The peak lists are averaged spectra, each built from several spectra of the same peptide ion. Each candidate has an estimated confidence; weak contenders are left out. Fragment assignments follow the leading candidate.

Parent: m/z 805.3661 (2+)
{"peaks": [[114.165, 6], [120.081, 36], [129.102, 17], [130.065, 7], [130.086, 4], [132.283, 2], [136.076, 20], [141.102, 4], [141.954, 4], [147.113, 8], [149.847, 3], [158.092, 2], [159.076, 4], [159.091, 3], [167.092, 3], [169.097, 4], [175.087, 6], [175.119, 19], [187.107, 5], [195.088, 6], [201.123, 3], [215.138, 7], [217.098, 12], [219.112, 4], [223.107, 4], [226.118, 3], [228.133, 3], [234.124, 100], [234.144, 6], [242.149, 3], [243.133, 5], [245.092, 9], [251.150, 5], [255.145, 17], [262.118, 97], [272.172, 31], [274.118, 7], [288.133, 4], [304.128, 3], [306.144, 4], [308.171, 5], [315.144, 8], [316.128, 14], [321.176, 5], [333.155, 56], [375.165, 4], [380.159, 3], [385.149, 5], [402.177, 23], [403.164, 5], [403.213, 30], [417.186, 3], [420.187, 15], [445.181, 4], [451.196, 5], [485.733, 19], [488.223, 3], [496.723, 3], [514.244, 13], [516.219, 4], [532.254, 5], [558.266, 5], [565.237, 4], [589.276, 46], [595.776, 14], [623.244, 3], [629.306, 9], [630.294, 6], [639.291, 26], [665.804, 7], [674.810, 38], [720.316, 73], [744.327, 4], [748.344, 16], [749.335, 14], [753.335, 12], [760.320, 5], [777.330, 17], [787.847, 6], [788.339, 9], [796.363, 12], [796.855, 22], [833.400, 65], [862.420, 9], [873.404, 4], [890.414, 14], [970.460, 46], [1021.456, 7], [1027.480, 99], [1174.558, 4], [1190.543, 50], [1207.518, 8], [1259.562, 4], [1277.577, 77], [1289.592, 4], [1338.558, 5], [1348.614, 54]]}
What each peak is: 234.124: a2, 1027.480: y9, 262.118: b2, 1277.577: y11, 720.316: y6, 833.400: y7, 333.155: b3, 1348.614: y12, 1190.543: y10, 970.460: y8, 589.276: y5, 674.810: y12++, 120.081: immonium F, 272.172: y2, 403.213: y3, 639.291: y11++, 402.177: b4-H2O, 796.855: p-NH3++, 136.076: immonium Y, 485.733: y8++, 175.119: y1, 777.330: b7, 255.145: y2-NH3, 748.344: y13++, 420.187: b4, 890.414: b8, 316.128: b3-NH3, 749.335: a7, 595.776: y10++, 514.244: y9++, 796.363: p-H2O++, 245.092: b2-NH3, 862.420: a8, 1207.518: b11, 315.144: b3-H2O, 1021.456: b9, 665.804: y12-H2O++, 195.088: internal GH, 251.150: internal HL, 532.254: y4, 403.164: b4-NH3, 308.171: internal GHL, 1338.558: b12, 1259.562: y11-H2O, 159.076: internal AS, 445.181: internal SYGH, 565.237: b5-H2O, 288.133: internal FAS-H2O, 219.112: internal FA, 306.144: internal FAS, 623.244: b6-NH3, 167.092: internal GH-CO, 158.092: y1-NH3
Match: NFASYGHLMGEMPR, 0.99
Modified residues: none; Elemental formula: C70H104N20O20S2; Monoisotopic mass: 1608.7177 Da

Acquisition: Species sampled: Escherichia coli. Fragmentation type: HCD.